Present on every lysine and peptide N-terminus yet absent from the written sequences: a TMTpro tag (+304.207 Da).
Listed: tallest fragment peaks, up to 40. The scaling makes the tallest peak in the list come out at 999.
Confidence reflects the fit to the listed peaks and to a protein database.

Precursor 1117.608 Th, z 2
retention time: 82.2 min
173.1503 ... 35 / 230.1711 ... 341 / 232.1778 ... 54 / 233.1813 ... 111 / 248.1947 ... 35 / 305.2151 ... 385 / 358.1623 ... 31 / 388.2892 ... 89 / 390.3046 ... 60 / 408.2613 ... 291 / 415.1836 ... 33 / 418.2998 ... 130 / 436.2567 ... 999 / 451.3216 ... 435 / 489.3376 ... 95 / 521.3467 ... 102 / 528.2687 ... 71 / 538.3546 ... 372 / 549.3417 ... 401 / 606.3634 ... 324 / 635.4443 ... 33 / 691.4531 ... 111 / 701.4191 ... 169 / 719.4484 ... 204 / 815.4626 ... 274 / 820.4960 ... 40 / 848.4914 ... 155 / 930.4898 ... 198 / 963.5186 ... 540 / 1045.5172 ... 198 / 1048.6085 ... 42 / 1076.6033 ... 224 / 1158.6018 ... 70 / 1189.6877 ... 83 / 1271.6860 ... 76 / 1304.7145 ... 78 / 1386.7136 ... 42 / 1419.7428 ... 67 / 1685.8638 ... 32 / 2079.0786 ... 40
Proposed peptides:
- MIGLEDLIDDNYSK - 0.99
Calculated monoisotopic mass: 2233.1797 Da; Share of listed intensity explained: 85%; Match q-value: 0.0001; Species: Mus musculus; Precursor neutral mass: 2233.201 Da; Residues the ladder does not order: none
Ions assigned: 305.2151 [whole tag] | 358.1623 [int. LED] | 408.2613 [a1] | 415.1836 [int. GLED] | 436.2567 [b1] | 451.3216 [y1] | 521.3467 [a2] | 538.3546 [y2] | 549.3417 [b2] | 606.3634 [b3] | 691.4531 [a4] | 701.4191 [y3] | 719.4484 [b4] | 815.4626 [y4] | 820.4960 [a5] | 848.4914 [b5] | 930.4898 [y5] | 963.5186 [b6] | 1045.5172 [y6] | 1048.6085 [a7] | 1076.6033 [b7] | 1158.6018 [y7] | 1189.6877 [b8] | 1271.6860 [y8] | 1304.7145 [b9] | 1386.7136 [y9] | 1419.7428 [b10] | 1685.8638 [y12]

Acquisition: The sample was prepared from Mus musculus. The proteins underwent trypsin digestion. MS/MS on Orbitrap Exploris 480, fragmentation by HCD.